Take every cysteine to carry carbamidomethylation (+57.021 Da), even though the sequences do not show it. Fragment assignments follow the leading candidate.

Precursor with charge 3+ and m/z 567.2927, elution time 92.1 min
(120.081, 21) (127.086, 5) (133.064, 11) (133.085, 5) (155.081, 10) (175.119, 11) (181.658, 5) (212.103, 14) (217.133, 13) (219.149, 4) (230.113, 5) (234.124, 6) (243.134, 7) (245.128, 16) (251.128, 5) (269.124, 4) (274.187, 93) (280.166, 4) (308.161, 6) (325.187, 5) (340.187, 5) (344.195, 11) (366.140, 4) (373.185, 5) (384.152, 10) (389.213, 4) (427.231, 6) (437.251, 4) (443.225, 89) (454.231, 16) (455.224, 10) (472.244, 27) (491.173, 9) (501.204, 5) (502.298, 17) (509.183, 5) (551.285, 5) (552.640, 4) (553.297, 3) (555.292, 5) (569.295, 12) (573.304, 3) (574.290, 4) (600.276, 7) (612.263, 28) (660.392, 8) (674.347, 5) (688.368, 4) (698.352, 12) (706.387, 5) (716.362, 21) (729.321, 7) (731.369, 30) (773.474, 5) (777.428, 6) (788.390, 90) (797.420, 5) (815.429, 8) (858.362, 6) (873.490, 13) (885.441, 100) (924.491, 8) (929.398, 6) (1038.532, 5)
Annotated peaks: 175.119 is y1+; 274.187 is y2+; 389.213 is y3+; 502.298 is y4+; 674.347 is y6+; 731.369 is y7+; 788.390 is y8+; 885.441 is y9+; 443.225 is y9++; 230.113 is b2+; 472.244 is b4+; 569.295 is b5+; 716.362 is b6+; 815.429 is b7+; 212.103 is b2-H2O+; 325.187 is b3-H2O+; 454.231 is b4-H2O+; 551.285 is b5-H2O+; 698.352 is b6-H2O+; 797.420 is b7-H2O+; 688.368 is a6+; 127.086 is internal-PG-CO; 155.081 is internal-PG; 217.133 is internal-PF-CO; 243.134 is internal-LE; 245.128 is internal-PF; 269.124 is internal-PGGG; 340.187 is internal-LEP; 344.195 is internal-PFV; 384.152 is internal-PGGGD; 555.292 is internal-PFVPGG; 120.081 is F immonium
Proposed peptides:
1. QTLEPFVPGGGDLDVR (0.99)
Mods: none
Molecular formula: C75H118N20O25
Theoretical neutral mass: 1698.8577 Da
Bond coverage: 12 of 15
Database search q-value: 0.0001
Protein match: Possible dioxygenase (Rv3161c, O53311)
Location: 222-237
Precursor neutral mass: 1698.856 Da
Residues whose order the peaks leave open: Q1-T2, L3-E4, G11-D12

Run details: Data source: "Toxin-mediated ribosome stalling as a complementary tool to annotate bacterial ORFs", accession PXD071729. Species sampled: Mycobacterium tuberculosis H37Rv. Proteins were cut into peptides with trypsin. MS used: Orbitrap Eclipse.